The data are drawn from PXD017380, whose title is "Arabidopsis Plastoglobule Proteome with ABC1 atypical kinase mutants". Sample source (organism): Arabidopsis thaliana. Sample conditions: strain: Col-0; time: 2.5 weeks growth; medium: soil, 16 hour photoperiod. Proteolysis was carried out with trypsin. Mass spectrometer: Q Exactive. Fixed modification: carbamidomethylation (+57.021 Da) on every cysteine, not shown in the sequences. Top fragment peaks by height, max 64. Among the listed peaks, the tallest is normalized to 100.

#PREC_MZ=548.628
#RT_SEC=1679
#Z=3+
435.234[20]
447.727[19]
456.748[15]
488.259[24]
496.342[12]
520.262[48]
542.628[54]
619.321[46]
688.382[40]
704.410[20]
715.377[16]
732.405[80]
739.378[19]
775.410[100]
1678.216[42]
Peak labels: 488.259 -> y5, 688.382 -> y7 +TV, 775.410 -> y8 +S, 619.321 -> b5, 732.405 -> b6 +I, 435.234 -> b7^2 +H, 447.727 -> y9-H2O^2, 715.377 -> b6-NH3, 704.410 -> a6, 542.628 -> p-H2O^3
What it could be: {"RFTDVIHSTVAQGGR": "probable"}
PTMs: none
Theoretical neutral mass: 1642.8540 Da
Intensity explained: 75%
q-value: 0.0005
Measured neutral mass: 1642.862 Da
Order not shown by the fragments: R1-V5, T9-V10, A11-R15